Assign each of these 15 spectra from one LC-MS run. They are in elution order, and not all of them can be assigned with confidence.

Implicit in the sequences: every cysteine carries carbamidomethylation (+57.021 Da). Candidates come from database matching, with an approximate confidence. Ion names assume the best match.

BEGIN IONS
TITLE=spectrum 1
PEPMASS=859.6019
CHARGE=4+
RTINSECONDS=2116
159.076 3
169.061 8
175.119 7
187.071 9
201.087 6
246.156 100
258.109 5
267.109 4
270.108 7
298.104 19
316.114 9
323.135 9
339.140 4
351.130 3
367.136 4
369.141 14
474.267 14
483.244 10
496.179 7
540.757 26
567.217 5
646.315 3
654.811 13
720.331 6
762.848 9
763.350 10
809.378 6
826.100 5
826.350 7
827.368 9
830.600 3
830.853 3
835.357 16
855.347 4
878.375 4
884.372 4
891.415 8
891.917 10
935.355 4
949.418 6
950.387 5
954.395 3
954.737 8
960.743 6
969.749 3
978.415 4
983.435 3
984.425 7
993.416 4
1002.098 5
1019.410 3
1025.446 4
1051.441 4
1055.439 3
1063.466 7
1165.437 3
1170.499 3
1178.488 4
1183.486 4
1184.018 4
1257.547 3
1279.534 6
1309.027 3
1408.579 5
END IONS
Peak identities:
- 175.119: y1+ +R
- 246.156: y2+ +A
- 474.267: y4+ +LD
- 646.315: y6+ +GD
- 809.378: y7+ +Y
- 483.244: y8++ +R
- 540.757: y9++ +D
- 654.811: y11++ +ID
- 762.848: y13++ +TD
- 827.368: y14++ +E
- 891.415: y15++ +K
- 187.071: b2+ +EG
- 316.114: b3+ +E
- 983.435: y17-H3PO4++
- 169.061: b2-H2O+
- 298.104: b3-H2O+
- 369.141: b4-H2O+
- 935.355: b10-H2O+
- 1165.437: b12-H2O+
- 159.076: a2+
- 201.087: int(EA)
- 258.109: int(GEA)
- 267.109: int(HE)
- 367.136: int(GGDH)
- 763.350: y13++ 13C
- 891.917: y15++ 13C
Best match: EGEAAGGDHETESTS[Phospho]DKETDIDDRYGDLDAR at M+1 - possible or EGEAAGGDHETES[Phospho]TSDKETDIDDRYGDLDAR at M+1 - unlikely or EGEAAGGDHET[Phospho]ESTSDKETDIDDRYGDLDAR at M+1 - unlikely or EGEAAGGDHETEST[Phospho]SDKETDIDDRYGDLDAR at M+1 - unlikely
These differ only in where the modification sits.
From protein: Phosphatidate cytidylyltransferase 1 (Cds1, P98191)

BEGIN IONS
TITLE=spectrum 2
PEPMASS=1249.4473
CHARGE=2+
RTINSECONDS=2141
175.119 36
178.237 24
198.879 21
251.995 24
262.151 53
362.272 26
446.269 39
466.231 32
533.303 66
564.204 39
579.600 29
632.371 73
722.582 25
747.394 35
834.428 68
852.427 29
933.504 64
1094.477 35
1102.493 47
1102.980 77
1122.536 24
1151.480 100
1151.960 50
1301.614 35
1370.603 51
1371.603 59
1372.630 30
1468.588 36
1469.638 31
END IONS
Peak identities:
- 175.119: y1+ +R
- 262.151: y2+ +S
- 446.269: y4+ +AI
- 533.303: y5+ +S
- 632.371: y6+ +V
- 747.394: y7+ +D
- 834.428: y8+ +S
- 933.504: y9+ +V
Best match: SCDNASAKS[Phospho]S[Phospho]DS[Phospho]DVSDVSAISR - unlikely or S[Phospho]CDNASAKS[Phospho]SDS[Phospho]DVSDVSAISR - unlikely or S[Phospho]CDNASAKS[Phospho]S[Phospho]DSDVSDVSAISR - unlikely or SCDNAS[Phospho]AKS[Phospho]S[Phospho]DSDVSDVSAISR - unlikely
These differ only in where the modification sits.

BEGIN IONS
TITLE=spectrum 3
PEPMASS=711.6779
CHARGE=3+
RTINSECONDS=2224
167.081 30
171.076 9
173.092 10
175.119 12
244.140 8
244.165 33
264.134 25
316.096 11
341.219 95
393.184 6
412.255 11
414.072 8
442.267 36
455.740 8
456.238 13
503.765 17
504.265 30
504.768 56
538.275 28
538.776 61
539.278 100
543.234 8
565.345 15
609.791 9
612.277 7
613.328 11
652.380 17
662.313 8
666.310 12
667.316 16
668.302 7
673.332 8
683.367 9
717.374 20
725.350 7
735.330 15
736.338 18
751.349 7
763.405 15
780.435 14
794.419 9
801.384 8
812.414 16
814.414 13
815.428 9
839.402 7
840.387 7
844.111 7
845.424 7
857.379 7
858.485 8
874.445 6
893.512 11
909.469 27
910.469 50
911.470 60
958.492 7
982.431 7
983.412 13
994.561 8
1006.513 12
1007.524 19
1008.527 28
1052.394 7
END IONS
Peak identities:
- 565.345: y5+
- 652.380: y6+ +S
- 780.435: y7+ +Q
- 893.512: y8+ +L
- 994.561: y9+ +T
- 244.140: b2+ +SR
- 763.405: y7-NH3+
- 612.277: b6-H3PO4+
- 725.350: b7-H3PO4+
- 839.402: b8-H3PO4+
Best match: SRPSS[Phospho]DLNNSTLQSPAHLK at M+1 - possible or SRPS[Phospho]SDLNNSTLQSPAHLK at M+1 - unlikely or S[Phospho]RPSSDLNNSTLQSPAHLK at M+1 - unlikely
These differ only in where the modification sits.
From protein: Serine/threonine-protein kinase MARK1 (Mark1, Q8VHJ5)

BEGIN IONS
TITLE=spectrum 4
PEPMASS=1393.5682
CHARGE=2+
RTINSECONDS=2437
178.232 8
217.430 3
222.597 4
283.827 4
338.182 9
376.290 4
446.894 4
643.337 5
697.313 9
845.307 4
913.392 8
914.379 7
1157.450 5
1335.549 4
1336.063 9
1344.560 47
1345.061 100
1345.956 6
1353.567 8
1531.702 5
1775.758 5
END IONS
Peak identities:
- 338.182: y2+ +YR
- 697.313: y5+ +TEE
- 913.392: y7+ +TD
- 1157.450: y9+ +ED
- 643.337: b7+
Best match: GLMAGGRPEGQYS[Phospho]EDEDTDTEEYR at M+1 - possible or GLMAGGRPEGQY[Phospho]SEDEDTDTEEYR at M+1 - unlikely
These differ only in where the modification sits.

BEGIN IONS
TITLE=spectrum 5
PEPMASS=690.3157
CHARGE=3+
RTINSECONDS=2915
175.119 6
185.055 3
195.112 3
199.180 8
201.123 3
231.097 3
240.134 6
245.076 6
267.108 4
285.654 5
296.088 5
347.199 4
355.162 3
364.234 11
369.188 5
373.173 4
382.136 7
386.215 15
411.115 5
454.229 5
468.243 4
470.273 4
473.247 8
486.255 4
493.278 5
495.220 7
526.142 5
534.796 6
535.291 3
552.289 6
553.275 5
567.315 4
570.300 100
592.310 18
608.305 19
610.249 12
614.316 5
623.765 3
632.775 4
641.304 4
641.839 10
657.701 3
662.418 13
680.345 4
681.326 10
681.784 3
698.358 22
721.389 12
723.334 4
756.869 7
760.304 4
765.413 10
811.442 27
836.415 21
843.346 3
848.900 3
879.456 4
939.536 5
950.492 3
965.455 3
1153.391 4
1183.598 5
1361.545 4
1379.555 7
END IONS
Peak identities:
- 454.229: y4+
- 567.315: y5+ +I
- 765.413: y7+ +PT
- 879.456: y8+ +N
- 950.492: y9+ +A
- 760.304: b7+
- 843.346: b8-H2O+
Best match: AHS[Phospho]VN[Deamidated]GITEEANPTIYSGK - possible

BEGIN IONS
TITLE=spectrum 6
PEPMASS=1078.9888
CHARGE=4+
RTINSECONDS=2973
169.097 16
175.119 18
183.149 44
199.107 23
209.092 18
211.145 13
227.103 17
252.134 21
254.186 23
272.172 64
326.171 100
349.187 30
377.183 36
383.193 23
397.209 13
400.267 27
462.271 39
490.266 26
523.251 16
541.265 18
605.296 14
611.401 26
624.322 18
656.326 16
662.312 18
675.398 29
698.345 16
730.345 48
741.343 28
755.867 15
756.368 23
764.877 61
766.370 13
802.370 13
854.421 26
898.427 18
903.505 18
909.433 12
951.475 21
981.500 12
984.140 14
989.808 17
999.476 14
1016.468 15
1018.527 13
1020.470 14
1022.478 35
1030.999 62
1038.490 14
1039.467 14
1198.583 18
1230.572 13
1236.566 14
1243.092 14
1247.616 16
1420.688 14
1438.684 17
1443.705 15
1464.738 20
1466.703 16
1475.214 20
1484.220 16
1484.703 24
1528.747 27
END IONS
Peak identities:
- 175.119: y1+ +R
- 272.172: y2+ +P
- 400.267: y3+ +K
- 675.398: y5+ +M[Oxidation]K
- 903.505: y7+ +LD
- 1018.527: y8+ +D
- 624.322: y10++ +TQ
- 227.103: b2+ +EP
- 766.370: b8+
- 1247.616: b13+
- 611.401: y5-CH4SO+
- 1528.747: y13-H3PO4+
- 764.877: y13-H3PO4++
- 209.092: b2-H2O+
- 377.183: b4-H2O+
- 490.266: b5-H2O+
- 605.296: b6-NH3+
- 662.312: b7-NH3+
- 1020.470: b11-NH3+
- 951.475: b19-H2O++
- 199.107: a2+
- 656.326: int(PATKEE)
Best match: EPAPLNGSAAELPATKEENQTGPTTT[Phospho]PS[Phospho]DTQDLDM[Oxidation]KKPR at M+1 - unlikely or EPAPLNGSAAELPAT[Phospho]KEENQTGPTTTPS[Phospho]DTQDLDM[Oxidation]KKPR at M+1 - unlikely or EPAPLNGSAAELPATKEENQT[Phospho]GPTTTPS[Phospho]DTQDLDM[Oxidation]KKPR at M+1 - unlikely or EPAPLNGSAAELPATKEENQTGPTT[Phospho]TPS[Phospho]DTQDLDM[Oxidation]KKPR at M+1 - unlikely
These differ only in where the modification sits.

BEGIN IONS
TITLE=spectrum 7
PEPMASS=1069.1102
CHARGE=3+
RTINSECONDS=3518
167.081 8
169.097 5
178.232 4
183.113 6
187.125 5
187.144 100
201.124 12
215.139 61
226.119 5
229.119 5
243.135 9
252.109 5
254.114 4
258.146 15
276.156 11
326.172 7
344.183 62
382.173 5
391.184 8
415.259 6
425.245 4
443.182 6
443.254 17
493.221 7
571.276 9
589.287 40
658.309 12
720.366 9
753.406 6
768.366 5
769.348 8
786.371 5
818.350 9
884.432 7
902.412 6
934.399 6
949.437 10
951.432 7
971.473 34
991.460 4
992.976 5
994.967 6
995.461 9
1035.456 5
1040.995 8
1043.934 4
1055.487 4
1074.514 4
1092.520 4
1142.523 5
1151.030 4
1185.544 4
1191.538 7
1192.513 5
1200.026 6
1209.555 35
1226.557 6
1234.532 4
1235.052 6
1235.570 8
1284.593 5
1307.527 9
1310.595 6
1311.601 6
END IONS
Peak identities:
- 276.156: y2+ +EK
- 391.184: y3+ +D
- 589.287: y5+ +PT
- 1307.527: y10+
- 215.139: b2+ +TL
- 344.183: b3+ +E
- 443.254: b4+ +V
- 258.146: y2-H2O+
- 571.276: y5-H2O+
- 658.309: y6-H3PO4+
- 786.371: y7-H3PO4+
- 949.437: y8-H3PO4+
- 1209.555: y10-H3PO4+
- 1310.595: y11-H3PO4+
- 1043.934: y19-H3PO4++
- 1200.026: y22-H3PO4++
- 326.172: b3-H2O+
- 425.245: b4-H2O+
- 187.144: a2+
- 415.259: a4+
- 183.113: int(VT-H2O)
- 201.124: int(VT)
- 229.119: int(EV)
- 243.135: int(LE)
- 443.182: int(PTDE)
- 1311.601: y11-H3PO4+ 13C
Best match: TLEVVS[Phospho]PSQS[Phospho]VTGSAGHTPYYQS[Phospho]PTDEK - unlikely or TLEVVS[Phospho]PSQSVTGS[Phospho]AGHTPYYQS[Phospho]PTDEK - unlikely or TLEVVS[Phospho]PSQSVT[Phospho]GSAGHTPYYQS[Phospho]PTDEK - unlikely or TLEVVS[Phospho]PS[Phospho]QSVTGSAGHTPYYQS[Phospho]PTDEK - unlikely
These differ only in where the modification sits.
From protein: Microtubule-associated protein 1B (Map1b, P14873)

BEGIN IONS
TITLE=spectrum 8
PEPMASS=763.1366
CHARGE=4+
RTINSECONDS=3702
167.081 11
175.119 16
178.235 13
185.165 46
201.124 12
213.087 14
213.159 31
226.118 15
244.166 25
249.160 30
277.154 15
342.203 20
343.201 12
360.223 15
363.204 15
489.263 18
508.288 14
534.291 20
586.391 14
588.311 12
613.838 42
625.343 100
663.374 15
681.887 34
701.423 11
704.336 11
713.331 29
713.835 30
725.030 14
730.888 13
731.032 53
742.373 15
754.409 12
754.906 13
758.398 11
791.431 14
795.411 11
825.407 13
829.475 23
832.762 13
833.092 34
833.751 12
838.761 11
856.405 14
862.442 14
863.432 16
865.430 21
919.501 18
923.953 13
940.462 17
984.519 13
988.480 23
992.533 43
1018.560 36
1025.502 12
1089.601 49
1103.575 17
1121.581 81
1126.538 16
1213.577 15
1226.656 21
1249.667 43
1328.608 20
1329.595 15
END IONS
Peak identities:
- 244.166: y2+ +PK
- 742.373: y7+
- 856.405: y8+ +N
- 984.519: y9+ +K
- 1121.581: y10+ +H
- 865.430: y22+++
- 213.159: b2+ +IV
- 342.203: b3+ +E
- 1103.575: y10-H2O+
- 1226.656: b11-NH3+
- 185.165: a2+
- 758.398: precursor-H2O++++
Best match: IVEIPFNSTNKY[Phospho]QLSIHKNPNASEPK at M+1 - likely or IVEIPFNSTNKYQLS[Phospho]IHKNPNASEPK at M+1 - unlikely or IVEIPFNS[Phospho]TNKYQLSIHKNPNASEPK at M+1 - unlikely
These differ only in where the modification sits.

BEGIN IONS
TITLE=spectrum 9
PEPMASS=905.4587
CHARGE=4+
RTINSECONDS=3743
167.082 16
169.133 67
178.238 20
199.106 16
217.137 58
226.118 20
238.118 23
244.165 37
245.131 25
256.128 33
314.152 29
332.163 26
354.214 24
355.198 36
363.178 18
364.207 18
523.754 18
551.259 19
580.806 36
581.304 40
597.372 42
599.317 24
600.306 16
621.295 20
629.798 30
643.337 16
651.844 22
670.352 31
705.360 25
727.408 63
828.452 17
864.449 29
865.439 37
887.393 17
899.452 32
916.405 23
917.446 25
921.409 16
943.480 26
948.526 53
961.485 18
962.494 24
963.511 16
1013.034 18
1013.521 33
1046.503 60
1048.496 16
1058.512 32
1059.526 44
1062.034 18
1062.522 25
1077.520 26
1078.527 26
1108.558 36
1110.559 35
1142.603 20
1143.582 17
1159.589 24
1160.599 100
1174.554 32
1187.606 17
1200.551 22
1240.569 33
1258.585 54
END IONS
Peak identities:
- 244.165: y2+ +PK
- 597.372: y5+ +PKQ
- 1046.503: y9+
- 523.754: y9++
- 1258.585: y11+ +PN[Deamidated]
- 629.798: y11++
- 245.131: b2+ +LM
- 332.163: b3+ +S
- 651.844: b12++
- 354.214: y3-H2O+
- 355.198: y3-NH3+
- 948.526: y9-H3PO4+
- 1160.599: y11-H3PO4+
- 1240.569: y11-H2O+
- 580.806: y11-H3PO4++
- 1013.034: y21-H3PO4++
- 314.152: b3-H2O+
- 1187.606: b11-H2O+
- 643.337: b12-NH3++
- 217.137: a2+
- 226.118: int(QP)
- 238.118: int(PAS-H2O)
- 256.128: int(PAS)
- 363.178: int(PHQ)
- 581.304: y11-H3PO4++ 13C
Best match: LMSLLTSPHQPPPPPPASASPSAVPN[Deamidated]GPQS[Phospho]PKQPK - possible

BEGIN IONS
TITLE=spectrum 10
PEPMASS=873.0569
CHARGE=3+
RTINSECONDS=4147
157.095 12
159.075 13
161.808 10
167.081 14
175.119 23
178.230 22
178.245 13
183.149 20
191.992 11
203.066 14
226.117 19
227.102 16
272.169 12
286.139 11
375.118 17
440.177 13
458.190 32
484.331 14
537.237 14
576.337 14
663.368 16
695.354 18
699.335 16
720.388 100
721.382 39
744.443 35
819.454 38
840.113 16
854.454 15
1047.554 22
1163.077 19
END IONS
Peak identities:
- 576.337: y6+
- 663.368: y7+ +S
- 720.388: y8+ +G
- 819.454: y9+ +V
- 1047.554: y11+ +DL
- 695.354: y15++
- 203.066: b2+ +SD
- 375.118: b4+ +DG
- 286.139: int(DGL)
- 458.190: int(PGTSD)
Best match: SDDGLSTASS[Phospho]PEPGTSDLVGSASSALK at M+1 - possible or SDDGLSTAS[Phospho]SPEPGTSDLVGSASSALK at M+1 - unlikely or SDDGLS[Phospho]TASSPEPGTSDLVGSASSALK at M+1 - unlikely or SDDGLST[Phospho]ASSPEPGTSDLVGSASSALK at M+1 - unlikely
These differ only in where the modification sits.
From protein: BCL11 transcription factor A (Bcl11a, Q9QYE3)

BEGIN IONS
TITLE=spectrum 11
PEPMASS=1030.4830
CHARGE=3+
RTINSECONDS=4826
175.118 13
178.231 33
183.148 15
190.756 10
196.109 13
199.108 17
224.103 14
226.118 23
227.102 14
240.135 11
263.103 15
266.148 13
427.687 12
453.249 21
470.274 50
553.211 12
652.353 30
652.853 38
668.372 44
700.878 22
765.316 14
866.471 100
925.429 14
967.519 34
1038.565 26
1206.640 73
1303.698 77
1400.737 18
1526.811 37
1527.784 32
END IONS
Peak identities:
- 175.118: y1+ +R
- 470.274: y4+ +PPT
- 668.372: y6+ +PT
- 866.471: y8+ +PT
- 967.519: y9+ +T
- 1038.565: y10+ +A
- 1206.640: y12+ +PA
- 1303.698: y13+ +P
- 652.353: y13++
- 1400.737: y14+ +P
- 700.878: y14++
- 765.316: b8+
- 453.249: y4-NH3+
- 1526.811: y16-H3PO4+
- 199.108: int(TP)
- 240.135: int(PAA)
- 263.103: int(FD)
- 266.148: int(PPA)
- 652.853: y13++ 13C
Best match: GAFDMSGVGGSLAESVGS[Phospho]PPPAATPTPTPPTR - likely or GAFDMSGVGGSLAES[Phospho]VGSPPPAATPTPTPPTR - unlikely
These differ only in where the modification sits.
From protein: Epsin-1 (Epn1, Q80VP1)

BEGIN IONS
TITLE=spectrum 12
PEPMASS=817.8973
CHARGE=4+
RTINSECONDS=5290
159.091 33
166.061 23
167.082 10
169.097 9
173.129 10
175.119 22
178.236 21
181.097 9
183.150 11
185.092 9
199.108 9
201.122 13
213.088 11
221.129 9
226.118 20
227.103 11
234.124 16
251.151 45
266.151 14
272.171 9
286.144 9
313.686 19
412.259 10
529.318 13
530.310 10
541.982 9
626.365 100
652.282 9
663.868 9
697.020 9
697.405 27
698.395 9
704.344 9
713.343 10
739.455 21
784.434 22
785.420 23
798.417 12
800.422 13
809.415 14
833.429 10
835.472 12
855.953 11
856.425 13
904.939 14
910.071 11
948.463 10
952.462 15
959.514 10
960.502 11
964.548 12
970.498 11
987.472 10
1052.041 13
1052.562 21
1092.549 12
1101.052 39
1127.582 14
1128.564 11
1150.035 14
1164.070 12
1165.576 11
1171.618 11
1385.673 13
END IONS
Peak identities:
- 175.119: y1+ +R
- 529.318: y5+
- 697.405: y7+ +AP
- 784.434: y8+ +S
- 970.498: y9+ +W
- 626.365: b6+
- 313.686: b6++
- 739.455: b7+ +L
- 964.548: b9+ +PQ
- 663.868: b13-H3PO4++
- 704.344: b13-NH3++
- 904.939: b16-H2O++
- 266.151: int(APP)
- 159.091: W immonium
Best match: RELAGVLPQVHGS[Phospho]WESLNEDWSAPPASVR at M+1 - possible or RELAGVLPQVHGS[Phospho]WESLN[Deamidated]EDWSAPPASVR - unlikely or RELAGVLPQVHGSWES[Phospho]LNEDWSAPPASVR at M+1 - unlikely
From protein: CDC42 effector protein 1 (Cdc42ep1, A0A0R4J0S1)

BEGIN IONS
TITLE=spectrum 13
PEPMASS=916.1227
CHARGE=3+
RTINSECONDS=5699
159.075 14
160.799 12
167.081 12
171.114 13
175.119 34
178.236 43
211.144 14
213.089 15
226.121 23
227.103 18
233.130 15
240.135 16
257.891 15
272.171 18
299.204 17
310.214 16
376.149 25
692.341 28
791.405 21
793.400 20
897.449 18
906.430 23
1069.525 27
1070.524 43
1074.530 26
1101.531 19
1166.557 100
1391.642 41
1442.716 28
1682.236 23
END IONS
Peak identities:
- 692.341: y6+
- 791.405: y7+ +V
- 906.430: y8+ +D
- 1069.525: y9+ +Y
- 1166.557: y10+ +P
- 211.144: b2+ +LP
- 376.149: int(PYD)
- 1070.524: y9+ 13C
Best match: LPKS[Phospho]PPYTAFLGNLPYDVTEDSIK at M+1 - likely or LPKSPPY[Phospho]TAFLGNLPYDVTEDSIK at M+1 - unlikely or LPKSPPYT[Phospho]AFLGNLPYDVTEDSIK at M+1 - unlikely
These differ only in where the modification sits.
From protein: Eukaryotic translation initiation factor 4B (Eif4b, Q8BGD9)

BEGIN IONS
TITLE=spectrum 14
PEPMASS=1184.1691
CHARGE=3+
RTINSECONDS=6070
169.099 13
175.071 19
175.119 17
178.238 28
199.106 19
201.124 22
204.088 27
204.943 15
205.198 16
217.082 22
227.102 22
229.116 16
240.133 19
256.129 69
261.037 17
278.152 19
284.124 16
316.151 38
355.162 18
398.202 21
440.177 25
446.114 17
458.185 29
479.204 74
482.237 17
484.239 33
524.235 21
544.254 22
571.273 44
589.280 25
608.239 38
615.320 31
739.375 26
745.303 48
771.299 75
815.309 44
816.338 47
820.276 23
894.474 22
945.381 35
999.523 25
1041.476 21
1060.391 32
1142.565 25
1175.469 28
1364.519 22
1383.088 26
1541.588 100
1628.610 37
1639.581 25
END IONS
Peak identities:
- 175.119: y1+ +R
- 479.204: y4+ +GCS
- 608.239: y5+ +E
- 745.303: y6+ +H
- 816.338: y7+ +A
- 945.381: y8+ +E
- 1060.391: y9+ +D
- 1639.581: y14+
- 820.276: y14++
- 175.071: b2+ +SS
- 589.280: b6+
- 1541.588: y14-H3PO4+
- 771.299: y14-H3PO4++
- 1628.610: y15-H3PO4+
- 256.129: b3-H2O+
- 458.185: b5-H2O+
- 571.273: b6-H2O+
- 201.124: int(SL)
- 217.082: int(SE)
- 229.116: int(DL)
- 316.151: int(SDL)
Best match: SSVSDLVNSLTSEMLM[Oxidation]LSPGS[Phospho]EEDEAHEGCSR at M+1 - possible or SSVSDLVNSLTSEM[Oxidation]LMLSPGS[Phospho]EEDEAHEGCSR at M+1 - possible
These differ only in where the modification sits.
From protein: Synaptotagmin-7 (Syt7, Q9R0N7)

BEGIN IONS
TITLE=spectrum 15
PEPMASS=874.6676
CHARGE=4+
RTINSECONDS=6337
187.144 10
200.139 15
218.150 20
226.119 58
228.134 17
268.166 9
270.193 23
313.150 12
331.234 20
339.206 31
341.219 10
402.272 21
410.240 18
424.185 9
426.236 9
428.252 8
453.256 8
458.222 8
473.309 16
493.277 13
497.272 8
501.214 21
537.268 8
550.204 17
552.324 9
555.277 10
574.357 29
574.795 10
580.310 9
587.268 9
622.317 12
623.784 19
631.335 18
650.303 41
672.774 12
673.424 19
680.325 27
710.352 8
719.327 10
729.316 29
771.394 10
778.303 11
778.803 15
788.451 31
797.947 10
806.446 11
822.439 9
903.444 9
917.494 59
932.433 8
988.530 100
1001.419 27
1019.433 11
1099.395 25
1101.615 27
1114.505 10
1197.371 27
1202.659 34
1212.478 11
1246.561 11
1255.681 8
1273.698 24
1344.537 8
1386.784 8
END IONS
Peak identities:
- 218.150: y2+ +AK
- 331.234: y3+ +L
- 402.272: y4+ +A
- 473.309: y5+ +A
- 574.357: y6+ +T
- 673.424: y7+ +V
- 788.451: y8+ +D
- 917.494: y9+ +E
- 988.530: y10+ +A
- 1101.615: y11+ +L
- 1202.659: y12+ +T
- 1273.698: y13+ +A
- 1386.784: y14+ +L
- 806.446: y16++ +PQ
- 270.193: b2+ +RL
- 650.303: b5+ +S[Phospho]NV
- 778.303: b13++
- 200.139: y2-H2O+
- 1255.681: y13-H2O+
- 453.256: b4-H3PO4+
- 552.324: b5-H3PO4+
- 719.327: b6-H3PO4+
- 1197.371: b10-H2O+
- 1344.537: b12-H3PO4+
- 672.774: b12-H3PO4++
- 729.316: b13-H3PO4++
- 226.119: int(PQ)
- 228.134: int(IN)
- 313.150: int(SPQ)
- 339.206: int(PQL)
- 341.219: int(INL)
- 410.240: int(PQLA)
- 426.236: int(SPQL)
- 428.252: int(SINL)
- 778.803: b13++ 13C
Best match: RLS[Phospho]NVS[Phospho]S[Phospho]SGSINLLESPQLATLAEDVTAALAK - possible or RLS[Phospho]NVS[Phospho]SS[Phospho]GSINLLESPQLATLAEDVTAALAK - unlikely or RLS[Phospho]NVSS[Phospho]S[Phospho]GSINLLESPQLATLAEDVTAALAK - unlikely or RLS[Phospho]NVS[Phospho]SSGS[Phospho]INLLESPQLATLAEDVTAALAK - unlikely
These differ only in where the modification sits.
From protein: Microtubule-associated protein 2 (Map2, P20357)

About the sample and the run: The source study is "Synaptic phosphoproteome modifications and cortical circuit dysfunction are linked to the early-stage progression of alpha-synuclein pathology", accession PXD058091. Taxonomy: Mus musculus. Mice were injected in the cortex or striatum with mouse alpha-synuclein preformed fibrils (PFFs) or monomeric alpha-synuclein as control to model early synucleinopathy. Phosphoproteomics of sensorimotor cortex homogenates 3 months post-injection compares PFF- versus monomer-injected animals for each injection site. Sample conditions: strain: C57; material: sensorimotor cortex homogenate; treatment: alpha-synuclein preformed fibrils; time: 3 months post-injection; extract: phosphopeptide enrichment (PolyMAC). The digesting enzyme was trypsin. Instrument: Orbitrap Fusion Lumos (fragmentation by HCD).